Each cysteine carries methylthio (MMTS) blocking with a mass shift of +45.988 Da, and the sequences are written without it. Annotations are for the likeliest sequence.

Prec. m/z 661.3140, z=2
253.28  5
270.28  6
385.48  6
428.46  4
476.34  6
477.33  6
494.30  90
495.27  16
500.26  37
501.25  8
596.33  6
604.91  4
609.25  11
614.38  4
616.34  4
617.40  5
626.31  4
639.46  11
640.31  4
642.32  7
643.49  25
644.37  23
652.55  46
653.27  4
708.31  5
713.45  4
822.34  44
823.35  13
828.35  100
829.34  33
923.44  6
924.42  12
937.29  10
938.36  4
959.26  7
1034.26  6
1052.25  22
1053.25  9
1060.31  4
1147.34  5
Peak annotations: 253.28 is b2-NH3 | 270.28 is b2 | 476.34 is y4-H2O | 494.30 is y4 | 495.27 is y4+i | 500.26 is b4 | 501.25 is b4+i | 596.33 is b5-H2O | 604.91 is y10²⁺ | 609.25 is y5 | 614.38 is b5 | 652.55 is parent-H2O²⁺ | 708.31 is y6 | 713.45 is b6 | 822.34 is y7 | 823.35 is y7+i | 828.35 is b7 | 829.34 is b7+i | 937.29 is y8 | 938.36 is y8+i | 959.26 is b8 | 1034.26 is y9-H2O | 1052.25 is y9 | 1053.25 is y9+i | 1060.31 is b9 | 1147.34 is b10
ID: LRDDNVDMTSR
Reliability: 99%
Mods: none
Elemental formula: C51H88N18O21S
Monoisotopic mass: 1320.6092 Da
Error: +3.2 ppm
Intensity explained: 81%
Backbone bonds with an ion: 10 of 10
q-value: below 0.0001
Protein: Alpha-taxilin (BEMITA_LOCUS9679, A0A9P0C5W7)
Species: Bemisia tabaci
Neutral mass: 1320.613 Da

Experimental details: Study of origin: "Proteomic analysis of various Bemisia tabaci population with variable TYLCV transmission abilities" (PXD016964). Sampled organism(s): Bemisia tabaci. Sample details: material: whole adult insects; medium: cotton seedlings. The proteins had been digested by trypsin. Instrument | LTQ Orbitrap Velos. Fragment masses are of low resolution, good to about 0.5 m/z.